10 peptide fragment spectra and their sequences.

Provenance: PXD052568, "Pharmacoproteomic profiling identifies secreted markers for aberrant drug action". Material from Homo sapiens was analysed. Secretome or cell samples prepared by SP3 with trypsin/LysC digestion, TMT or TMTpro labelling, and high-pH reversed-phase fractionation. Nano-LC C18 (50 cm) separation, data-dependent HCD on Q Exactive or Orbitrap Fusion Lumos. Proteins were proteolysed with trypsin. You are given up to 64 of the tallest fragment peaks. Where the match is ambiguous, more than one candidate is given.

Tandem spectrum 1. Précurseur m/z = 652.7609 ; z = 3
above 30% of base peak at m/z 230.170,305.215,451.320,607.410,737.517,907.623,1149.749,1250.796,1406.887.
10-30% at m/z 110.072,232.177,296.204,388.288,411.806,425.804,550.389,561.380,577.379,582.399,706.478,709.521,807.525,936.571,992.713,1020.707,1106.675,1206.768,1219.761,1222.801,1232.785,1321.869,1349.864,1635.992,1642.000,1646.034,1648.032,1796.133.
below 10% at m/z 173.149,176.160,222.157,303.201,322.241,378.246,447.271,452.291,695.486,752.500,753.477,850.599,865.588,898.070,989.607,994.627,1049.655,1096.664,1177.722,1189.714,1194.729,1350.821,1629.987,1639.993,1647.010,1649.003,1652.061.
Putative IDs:
- [TMTpro]-K[TMTpro]IGLETVGVK[TMTpro] (0.99)
Modifications: a TMTpro tag on the N-terminus, a TMTpro tag on K1 and a TMTpro tag on K10
Theoretical neutral mass: 1955.2601 Da
Precursor mass error: +0.4 ppm
Identified fragments:
m/z 451.320: y1+ +K[TMTpro]
m/z 550.389: y2+ +V
m/z 607.410: y3+ +G
m/z 706.478: y4+ +V
m/z 807.525: y5+ +T
m/z 936.571: y6+ +E
m/z 1049.655: y7+ +L
m/z 1106.675: y8+ +G
m/z 1219.761: y9+ +I
m/z 737.517: b1+ +[TMTpro]-K[TMTpro]
m/z 850.599: b2+ +I
m/z 425.804: b2++
m/z 907.623: b3+ +G
m/z 1020.707: b4+ +L
m/z 1149.749: b5+ +E
m/z 1250.796: b6+ +T
m/z 1349.864: b7+ +V
m/z 1406.887: b8+ +G
m/z 753.477: b9++ +V
m/z 1232.785: b6-H2O+
m/z 709.521: a1+
m/z 992.713: a4+
m/z 1222.801: a6+
m/z 1321.869: a7+
m/z 305.215: cleaved tag

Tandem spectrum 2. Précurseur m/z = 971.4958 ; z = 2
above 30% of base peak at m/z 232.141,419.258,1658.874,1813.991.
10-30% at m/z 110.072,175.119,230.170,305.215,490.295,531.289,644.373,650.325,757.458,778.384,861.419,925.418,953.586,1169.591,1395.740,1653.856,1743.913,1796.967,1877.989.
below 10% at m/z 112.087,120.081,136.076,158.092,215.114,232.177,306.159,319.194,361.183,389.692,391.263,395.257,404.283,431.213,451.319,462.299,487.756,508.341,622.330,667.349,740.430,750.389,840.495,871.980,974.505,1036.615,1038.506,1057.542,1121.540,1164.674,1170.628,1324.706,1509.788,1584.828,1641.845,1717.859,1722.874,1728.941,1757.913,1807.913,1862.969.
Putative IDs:
- [TMTpro]-NAC[Carbamidomethyl]QM[Oxidation]LM[Oxidation]ILGLEGR (0.99)
Modifications: a TMTpro tag on the N-terminus, carbamidomethylation on C3, oxidation on M5 and oxidation on M7
Theoretical neutral mass: 1940.9807 Da
Precursor mass error: -1.9 ppm
Identified fragments:
m/z 175.119: y1+ +R
m/z 232.141: y2+ +G
m/z 361.183: y3+ +E
m/z 531.289: y5+ +GL
m/z 644.373: y6+ +L
m/z 757.458: y7+ +I
m/z 419.258: b1+ +[TMTpro]-N
m/z 490.295: b2+ +A
m/z 650.325: b3+ +C[Carbamidomethyl]
m/z 778.384: b4+ +Q
m/z 925.418: b5+ +M[Oxidation]
m/z 1038.506: b6+ +L
m/z 158.092: y1-NH3+
m/z 215.114: y2-NH3+
m/z 740.430: y7-NH3+
m/z 840.495: y8-CH4SO+
m/z 861.419: b5-CH4SO+
m/z 974.505: b6-CH4SO+
m/z 1121.540: b7-CH4SO+
m/z 391.263: a1+
m/z 462.299: a2+
m/z 622.330: a3+
m/z 750.389: a4+
m/z 112.087: imm(R-NH3)
m/z 305.215: cleaved tag

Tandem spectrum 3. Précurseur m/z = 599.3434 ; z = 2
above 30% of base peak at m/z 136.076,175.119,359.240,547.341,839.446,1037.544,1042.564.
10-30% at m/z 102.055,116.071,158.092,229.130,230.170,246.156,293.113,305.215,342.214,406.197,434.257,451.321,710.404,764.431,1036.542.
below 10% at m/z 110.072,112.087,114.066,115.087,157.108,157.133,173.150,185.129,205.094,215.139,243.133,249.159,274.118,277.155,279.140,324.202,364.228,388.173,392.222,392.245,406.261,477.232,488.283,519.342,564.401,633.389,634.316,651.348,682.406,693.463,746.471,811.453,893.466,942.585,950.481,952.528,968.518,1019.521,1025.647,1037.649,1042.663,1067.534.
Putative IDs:
- [TMTpro]-EIYELAR (0.99)
Modifications: a TMTpro tag on the N-terminus
Theoretical neutral mass: 1196.6726 Da
Precursor mass error: -0.3 ppm
Identified fragments:
m/z 175.119: y1+ +R
m/z 246.156: y2+ +A
m/z 359.240: y3+ +L
m/z 488.283: y4+ +E
m/z 651.348: y5+ +Y
m/z 764.431: y6+ +I
m/z 434.257: b1+ +[TMTpro]-E
m/z 547.341: b2+ +I
m/z 710.404: b3+ +Y
m/z 839.446: b4+ +E
m/z 952.528: b5+ +L
m/z 157.108: y1-H2O+
m/z 158.092: y1-NH3+
m/z 229.130: y2-NH3+
m/z 342.214: y3-NH3+
m/z 634.316: y5-NH3+
m/z 406.261: a1+
m/z 519.342: a2+
m/z 682.406: a3+
m/z 811.453: a4+
m/z 157.133: int(LA-CO)
m/z 185.129: int(LA)
m/z 215.139: int(EL-CO)
m/z 243.133: int(EL)
m/z 249.159: int(IY-CO)
m/z 277.155: int(IY)
m/z 293.113: int(YE)
m/z 406.197: int(IYE)
m/z 477.232: int(YELA)
m/z 102.055: imm(E)
m/z 112.087: imm(R-NH3)
m/z 136.076: imm(Y)
m/z 305.215: cleaved tag

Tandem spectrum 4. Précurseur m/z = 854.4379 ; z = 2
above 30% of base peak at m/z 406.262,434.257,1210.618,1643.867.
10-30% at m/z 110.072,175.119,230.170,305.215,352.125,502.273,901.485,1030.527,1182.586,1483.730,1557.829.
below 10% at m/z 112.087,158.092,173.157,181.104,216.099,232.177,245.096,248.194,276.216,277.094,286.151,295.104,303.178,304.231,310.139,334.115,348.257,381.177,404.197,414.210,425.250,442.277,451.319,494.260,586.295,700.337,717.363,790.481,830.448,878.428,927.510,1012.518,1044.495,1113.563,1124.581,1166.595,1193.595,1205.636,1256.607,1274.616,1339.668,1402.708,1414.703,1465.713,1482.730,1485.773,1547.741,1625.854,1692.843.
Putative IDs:
- [TMTpro]-EPM[Oxidation]EALNTAQGAR (0.99)
Modifications: a TMTpro tag on the N-terminus and oxidation on M3
Theoretical neutral mass: 1706.8582 Da
Precursor mass error: +1.8 ppm
Identified fragments:
m/z 175.119: y1+ +R
m/z 303.178: y3+ +GA
m/z 502.273: y5+ +AQ
m/z 717.363: y7+ +NT
m/z 830.448: y8+ +L
m/z 901.485: y9+ +A
m/z 1030.527: y10+ +E
m/z 1274.616: y12+ +PM[Oxidation]
m/z 434.257: b1+ +[TMTpro]-E
m/z 878.428: b5+
m/z 158.092: y1-NH3+
m/z 286.151: y3-NH3+
m/z 414.210: y4-NH3+
m/z 586.295: y6-NH3+
m/z 700.337: y7-NH3+
m/z 1012.518: y10-H2O+
m/z 1113.563: y11-CH4SO+
m/z 1210.618: y12-CH4SO+
m/z 1256.607: y12-H2O+
m/z 927.510: b6-CH4SO+
m/z 406.262: a1+
m/z 112.087: imm(R-NH3)
m/z 305.215: cleaved tag

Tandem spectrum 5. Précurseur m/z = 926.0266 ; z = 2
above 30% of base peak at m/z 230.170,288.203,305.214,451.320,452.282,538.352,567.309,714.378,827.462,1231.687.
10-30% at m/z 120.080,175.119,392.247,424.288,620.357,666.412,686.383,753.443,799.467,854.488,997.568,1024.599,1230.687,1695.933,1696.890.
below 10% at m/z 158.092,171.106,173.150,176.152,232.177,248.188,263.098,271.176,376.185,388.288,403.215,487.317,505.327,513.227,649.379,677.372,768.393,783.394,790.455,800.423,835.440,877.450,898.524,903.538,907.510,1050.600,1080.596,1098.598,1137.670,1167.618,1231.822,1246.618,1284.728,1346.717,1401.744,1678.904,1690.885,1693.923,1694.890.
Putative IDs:
- [TMTpro]-FDFLVATSQSK[TMTpro] (0.99)
Modifications: a TMTpro tag on the N-terminus and a TMTpro tag on K11
Theoretical neutral mass: 1850.0435 Da
Precursor mass error: -2.6 ppm
Identified fragments:
m/z 451.320: y1+ +K[TMTpro]
m/z 538.352: y2+ +S
m/z 666.412: y3+ +Q
m/z 753.443: y4+ +S
m/z 854.488: y5+ +T
m/z 1024.599: y7+ +VA
m/z 1137.670: y8+ +L
m/z 452.282: b1+ +[TMTpro]-F
m/z 567.309: b2+ +D
m/z 714.378: b3+ +F
m/z 827.462: b4+ +L
m/z 997.568: b6+ +VA
m/z 649.379: y3-NH3+
m/z 907.510: y6-H2O+
m/z 1080.596: b7-H2O+
m/z 424.288: a1+
m/z 686.383: a3+
m/z 799.467: a4+
m/z 376.185: int(DFL)
m/z 120.080: imm(F)
m/z 305.214: cleaved tag

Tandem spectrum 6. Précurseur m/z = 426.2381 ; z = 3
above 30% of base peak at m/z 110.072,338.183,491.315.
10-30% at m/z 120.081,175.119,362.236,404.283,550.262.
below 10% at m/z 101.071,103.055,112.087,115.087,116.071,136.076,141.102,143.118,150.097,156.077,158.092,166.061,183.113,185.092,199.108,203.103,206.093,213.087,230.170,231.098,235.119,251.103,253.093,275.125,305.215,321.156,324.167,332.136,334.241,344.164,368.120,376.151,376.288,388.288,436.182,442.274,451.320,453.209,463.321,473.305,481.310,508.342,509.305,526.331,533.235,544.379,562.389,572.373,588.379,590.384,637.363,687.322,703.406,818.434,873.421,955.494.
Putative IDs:
- [TMTpro]-VSVHPDYR (0.99)
Modifications: a TMTpro tag on the N-terminus
Theoretical neutral mass: 1275.6896 Da
Precursor mass error: +2.2 ppm
Identified fragments:
m/z 175.119: y1+ +R
m/z 338.183: y2+ +Y
m/z 453.209: y3+ +D
m/z 550.262: y4+ +P
m/z 687.322: y5+ +H
m/z 344.164: y5++
m/z 873.421: y7+ +SV
m/z 404.283: b1+ +[TMTpro]-V
m/z 491.315: b2+ +S
m/z 590.384: b3+ +V
m/z 158.092: y1-NH3+
m/z 321.156: y2-NH3+
m/z 436.182: y3-NH3+
m/z 533.235: y4-NH3+
m/z 473.305: b2-H2O+
m/z 572.373: b3-H2O+
m/z 376.288: a1+
m/z 463.321: a2+
m/z 562.389: a3+
m/z 185.092: int(PD-CO)
m/z 213.087: int(PD)
m/z 235.119: int(HP)
m/z 324.167: int(SVH)
m/z 376.151: int(PDY)
m/z 110.072: imm(H)
m/z 112.087: imm(R-NH3)
m/z 136.076: imm(Y)
m/z 305.215: cleaved tag

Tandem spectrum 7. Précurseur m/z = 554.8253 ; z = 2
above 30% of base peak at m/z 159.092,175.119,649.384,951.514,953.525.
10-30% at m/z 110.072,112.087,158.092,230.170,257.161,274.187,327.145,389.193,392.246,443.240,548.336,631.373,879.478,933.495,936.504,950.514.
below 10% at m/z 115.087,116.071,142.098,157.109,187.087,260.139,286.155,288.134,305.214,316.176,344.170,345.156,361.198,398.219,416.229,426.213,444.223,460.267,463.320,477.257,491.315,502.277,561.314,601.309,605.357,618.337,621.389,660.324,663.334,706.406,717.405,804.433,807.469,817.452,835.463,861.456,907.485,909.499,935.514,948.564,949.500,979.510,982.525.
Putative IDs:
- [TMTpro]-SVGTWVR (0.99)
Modifications: a TMTpro tag on the N-terminus
Theoretical neutral mass: 1107.6361 Da
Precursor mass error: -0.1 ppm
Identified fragments:
m/z 175.119: y1+ +R
m/z 274.187: y2+ +V
m/z 460.267: y3+ +W
m/z 561.314: y4+ +T
m/z 618.337: y5+ +G
m/z 717.405: y6+ +V
m/z 392.246: b1+ +[TMTpro]-S
m/z 491.315: b2+ +V
m/z 548.336: b3+ +G
m/z 649.384: b4+ +T
m/z 835.463: b5+ +W
m/z 157.109: y1-H2O+
m/z 158.092: y1-NH3+
m/z 257.161: y2-NH3+
m/z 443.240: y3-NH3+
m/z 601.309: y5-NH3+
m/z 631.373: b4-H2O+
m/z 817.452: b5-H2O+
m/z 463.320: a2+
m/z 621.389: a4+
m/z 807.469: a5+
m/z 260.139: int(TW-CO)
m/z 286.155: int(WV)
m/z 288.134: int(TW)
m/z 327.145: int(GTW-H2O)
m/z 345.156: int(GTW)
m/z 444.223: int(VGTW)
m/z 112.087: imm(R-NH3)
m/z 159.092: imm(W)
m/z 305.214: cleaved tag

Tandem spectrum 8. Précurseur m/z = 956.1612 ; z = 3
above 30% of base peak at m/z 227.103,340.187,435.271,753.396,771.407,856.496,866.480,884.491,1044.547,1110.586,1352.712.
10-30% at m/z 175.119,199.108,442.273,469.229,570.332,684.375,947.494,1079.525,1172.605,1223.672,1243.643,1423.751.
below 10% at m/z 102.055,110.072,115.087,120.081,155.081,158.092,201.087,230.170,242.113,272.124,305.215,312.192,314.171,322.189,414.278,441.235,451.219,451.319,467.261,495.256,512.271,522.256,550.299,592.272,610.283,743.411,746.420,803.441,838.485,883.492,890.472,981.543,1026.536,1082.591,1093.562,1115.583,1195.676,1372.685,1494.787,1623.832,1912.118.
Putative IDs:
- [TMTpro]-HQNSLPELEAAEAGAPGSGPVDLFR (0.99)
Modifications: a TMTpro tag on the N-terminus
Theoretical neutral mass: 2865.4582 Da
Precursor mass error: +1.3 ppm
Identified fragments:
m/z 175.119: y1+ +R
m/z 322.189: y2+ +F
m/z 435.271: y3+ +L
m/z 550.299: y4+ +D
m/z 746.420: y6+ +PV
m/z 803.441: y7+ +G
m/z 890.472: y8+ +S
m/z 947.494: y9+ +G
m/z 1044.547: y10+ +P
m/z 1115.583: y11+ +A
m/z 1172.605: y12+ +G
m/z 1243.643: y13+ +A
m/z 1372.685: y14+ +E
m/z 442.273: b1+ +[TMTpro]-H
m/z 570.332: b2+ +Q
m/z 684.375: b3+ +N
m/z 771.407: b4+ +S
m/z 884.491: b5+ +L
m/z 981.543: b6+ +P
m/z 1110.586: b7+ +E
m/z 1223.672: b8+ +L
m/z 1352.712: b9+ +E
m/z 1423.751: b10+ +A
m/z 1494.787: b11+ +A
m/z 1623.832: b12+ +E
m/z 158.092: y1-NH3+
m/z 1026.536: y10-H2O+
m/z 753.396: b4-H2O+
m/z 866.480: b5-H2O+
m/z 1093.562: b7-NH3+
m/z 414.278: a1+
m/z 743.411: a4+
m/z 856.496: a5+
m/z 1082.591: a7+
m/z 1195.676: a8+
m/z 155.081: int(PG)
m/z 199.108: int(PE-CO)
m/z 201.087: int(EA)
m/z 227.103: int(PE)
m/z 242.113: int(PGS)
m/z 272.124: int(EAA)
m/z 314.171: int(LEA)
m/z 340.187: int(LPE)
m/z 469.229: int(PELE)
m/z 495.256: int(PGSGPV)
m/z 102.055: imm(E)
m/z 110.072: imm(H)
m/z 120.081: imm(F)
m/z 305.215: cleaved tag

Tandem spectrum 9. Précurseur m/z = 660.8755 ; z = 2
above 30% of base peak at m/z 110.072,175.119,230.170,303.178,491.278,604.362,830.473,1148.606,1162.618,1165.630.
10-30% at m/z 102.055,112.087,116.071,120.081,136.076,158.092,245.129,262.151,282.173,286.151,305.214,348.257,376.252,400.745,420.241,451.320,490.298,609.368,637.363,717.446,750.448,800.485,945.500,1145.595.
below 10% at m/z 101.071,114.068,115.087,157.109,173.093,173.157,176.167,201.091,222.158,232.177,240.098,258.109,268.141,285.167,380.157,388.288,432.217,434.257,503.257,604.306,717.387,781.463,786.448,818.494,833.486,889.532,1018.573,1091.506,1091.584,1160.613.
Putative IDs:
- [TMTpro]-ADLLTAEQR (0.99)
Modifications: a TMTpro tag on the N-terminus
Theoretical neutral mass: 1319.7370 Da
Precursor mass error: -0.4 ppm
Identified fragments:
m/z 175.119: y1+ +R
m/z 303.178: y2+ +Q
m/z 432.217: y3+ +E
m/z 503.257: y4+ +A
m/z 604.306: y5+ +T
m/z 717.387: y6+ +L
m/z 830.473: y7+ +L
m/z 945.500: y8+ +D
m/z 376.252: b1+ +[TMTpro]-A
m/z 491.278: b2+ +D
m/z 604.362: b3+ +L
m/z 717.446: b4+ +L
m/z 818.494: b5+ +T
m/z 889.532: b6+ +A
m/z 1018.573: b7+ +E
m/z 157.109: y1-H2O+
m/z 158.092: y1-NH3+
m/z 285.167: y2-H2O+
m/z 286.151: y2-NH3+
m/z 800.485: b5-H2O+
m/z 348.257: a1+
m/z 173.093: int(TA)
m/z 240.098: int(EQ-H2O)
m/z 258.109: int(EQ)
m/z 101.071: imm(Q)
m/z 102.055: imm(E)
m/z 112.087: imm(R-NH3)
m/z 305.214: cleaved tag

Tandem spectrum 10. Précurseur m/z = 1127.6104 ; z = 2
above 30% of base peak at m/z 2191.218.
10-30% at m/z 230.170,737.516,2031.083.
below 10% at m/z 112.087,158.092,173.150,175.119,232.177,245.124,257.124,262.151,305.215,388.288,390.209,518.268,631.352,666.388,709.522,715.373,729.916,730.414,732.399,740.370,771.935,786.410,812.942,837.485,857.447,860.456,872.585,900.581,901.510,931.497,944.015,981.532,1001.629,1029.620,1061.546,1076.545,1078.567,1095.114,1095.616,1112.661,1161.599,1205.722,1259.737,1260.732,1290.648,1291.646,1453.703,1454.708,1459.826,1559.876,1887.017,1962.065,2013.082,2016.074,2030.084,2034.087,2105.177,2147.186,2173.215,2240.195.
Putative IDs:
- [TMTpro]-K[TMTpro]YEM[Oxidation]FAQTLQQSR (0.99)
Modifications: a TMTpro tag on the N-terminus, a TMTpro tag on K1 and oxidation on M4
Theoretical neutral mass: 2253.2073 Da
Precursor mass error: -0.5 ppm
Identified fragments:
m/z 175.119: y1+ +R
m/z 262.151: y2+ +S
m/z 390.209: y3+ +Q
m/z 518.268: y4+ +Q
m/z 631.352: y5+ +L
m/z 732.399: y6+ +T
m/z 860.456: y7+ +Q
m/z 931.497: y8+ +A
m/z 1078.567: y9+ +F
m/z 737.516: b1+ +[TMTpro]-K[TMTpro]
m/z 900.581: b2+ +Y
m/z 1029.620: b3+ +E
m/z 158.092: y1-NH3+
m/z 245.124: y2-NH3+
m/z 715.373: y6-NH3+
m/z 1061.546: y9-NH3+
m/z 1161.599: y10-CH4SO+
m/z 1290.648: y11-CH4SO+
m/z 1453.703: y12-CH4SO+
m/z 1112.661: b4-CH4SO+
m/z 1559.876: b8-CH4SO+
m/z 709.522: a1+
m/z 872.585: a2+
m/z 1001.629: a3+
m/z 1095.616: precursor-CH4SO++
m/z 112.087: imm(R-NH3)
m/z 305.215: cleaved tag